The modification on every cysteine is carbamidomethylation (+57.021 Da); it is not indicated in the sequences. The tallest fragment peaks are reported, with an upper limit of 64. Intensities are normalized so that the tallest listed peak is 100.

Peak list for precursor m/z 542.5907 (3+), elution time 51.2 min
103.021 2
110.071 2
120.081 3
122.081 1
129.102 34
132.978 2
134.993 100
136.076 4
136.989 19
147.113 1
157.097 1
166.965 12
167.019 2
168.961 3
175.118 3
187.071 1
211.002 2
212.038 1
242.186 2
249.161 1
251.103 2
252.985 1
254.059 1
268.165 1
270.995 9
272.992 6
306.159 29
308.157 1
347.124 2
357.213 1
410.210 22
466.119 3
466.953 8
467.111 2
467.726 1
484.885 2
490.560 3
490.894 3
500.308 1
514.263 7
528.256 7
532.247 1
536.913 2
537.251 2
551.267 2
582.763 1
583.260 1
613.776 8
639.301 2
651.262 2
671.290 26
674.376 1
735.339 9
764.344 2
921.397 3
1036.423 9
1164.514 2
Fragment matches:
- y1+, 175.118
- y2+, 306.159
- y6++, 410.210
- y7++, 467.726
- y8++, 532.247
- y9++, 613.776
- y10++, 671.290
- y11++, 735.339
- y11+++, 490.560
- b1+, 157.097
- b2-NH3+, 268.165
- a1+, 129.102
- precursor-NH3+++, 536.913
- int. EDLR, 514.263
- imm Y, 136.076
- y11+++ iso1, 490.894
- precursor-NH3+++ iso1, 537.251
Leading candidate: [+43.0058]-LKDYEDLREDMR (confidence 99%)
PTMs: carbamylation on the N-terminus
Molecular formula: C67H108N20O25S
Error: -0.8 ppm
Matched intensity: 41%
Cleavages seen: 8 of 11
Protein: Laminin subunit gamma-1 (LAMC1, P11047)
Species: Homo sapiens

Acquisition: The sample derives from Homo sapiens. Sample details: run type: fraction series; material: ureter tissue; clinical group: healthy; extract: whole tissue protein extract, OFFGel isoelectric focusing prefractionation, tryptic digest; method: Q Exactive, 120 min reversed-phase gradient, DDA; fraction: OFFGel fraction 1. Cleaved with trypsin. The spectra were recorded with HCD fragmentation.